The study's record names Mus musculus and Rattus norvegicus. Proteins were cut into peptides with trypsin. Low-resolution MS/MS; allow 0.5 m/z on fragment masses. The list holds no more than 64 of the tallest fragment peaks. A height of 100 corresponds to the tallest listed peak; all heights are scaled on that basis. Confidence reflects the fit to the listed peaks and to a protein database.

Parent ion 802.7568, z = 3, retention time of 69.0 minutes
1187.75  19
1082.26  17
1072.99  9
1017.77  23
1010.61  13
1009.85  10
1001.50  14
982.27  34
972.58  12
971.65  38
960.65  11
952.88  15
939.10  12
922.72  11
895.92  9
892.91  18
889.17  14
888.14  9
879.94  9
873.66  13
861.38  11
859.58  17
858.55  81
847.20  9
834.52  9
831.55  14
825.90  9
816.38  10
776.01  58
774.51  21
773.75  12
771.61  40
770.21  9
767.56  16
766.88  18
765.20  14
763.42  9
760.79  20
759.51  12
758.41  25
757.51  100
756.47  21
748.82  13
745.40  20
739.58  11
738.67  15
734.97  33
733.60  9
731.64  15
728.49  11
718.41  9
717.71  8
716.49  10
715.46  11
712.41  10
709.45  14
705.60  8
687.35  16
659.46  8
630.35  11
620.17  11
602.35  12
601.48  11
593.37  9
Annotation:
ion	m/z
y7	757.51
y8	858.55
y9	971.65
y18^2	982.27
y7 13C	758.41
y19^2	1017.77
b6	745.40
y11	1187.75
y8 13C	859.58
y20^2	1082.26
y14^2	767.56
y17^2	889.17
y16^2	831.55
b9	1001.50
y9 13C	972.58
b5	630.35
b7	816.38
b13^2	718.41
First choice: [Formyl]-SKEAWDAGKFASEITPITISVK
P(correct): 0.65
Close rivals: S[Formyl]KEAWDAGKFASEITPITISVK (0.15); SK[Formyl]EAWDAGKFASEITPITISVK (0.10)
Same sequence; the site is what is uncertain.
Observed mass: 2405.249 Da